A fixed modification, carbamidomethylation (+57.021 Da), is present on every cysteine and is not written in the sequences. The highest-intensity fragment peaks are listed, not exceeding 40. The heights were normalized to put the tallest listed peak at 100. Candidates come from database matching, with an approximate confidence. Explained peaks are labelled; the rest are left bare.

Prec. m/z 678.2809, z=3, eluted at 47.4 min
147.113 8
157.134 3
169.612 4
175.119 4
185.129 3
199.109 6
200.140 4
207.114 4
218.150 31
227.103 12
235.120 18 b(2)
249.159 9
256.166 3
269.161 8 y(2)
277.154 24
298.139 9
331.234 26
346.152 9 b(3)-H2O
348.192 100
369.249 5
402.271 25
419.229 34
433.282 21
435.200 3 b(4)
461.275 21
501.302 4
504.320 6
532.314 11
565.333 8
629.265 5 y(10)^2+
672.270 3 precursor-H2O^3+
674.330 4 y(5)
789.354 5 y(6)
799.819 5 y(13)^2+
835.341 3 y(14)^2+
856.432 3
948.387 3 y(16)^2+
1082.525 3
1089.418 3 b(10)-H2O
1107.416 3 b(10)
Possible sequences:
#1 HPEAPDEESDHDYQNHI (confidence 0.99)
Molecular formula: C85H117N25O34
Calculated monoisotopic mass: 2031.8195 Da
Error: +0.7 ppm
Intensity explained: 16%
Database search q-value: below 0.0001
Measured neutral mass: 2031.821 Da

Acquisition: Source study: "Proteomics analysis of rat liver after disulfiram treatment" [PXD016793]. This sample is of Rattus norvegicus origin. Sample details: strain: Sprague-Dawley; material: liver; treatment: none (standard diet alone); dose: 0 mg/kg body weight; medium: standard diet; time: 12 weeks. Digestion of the proteins employed trypsin. Instrument = Q Exactive; fragmentation = HCD.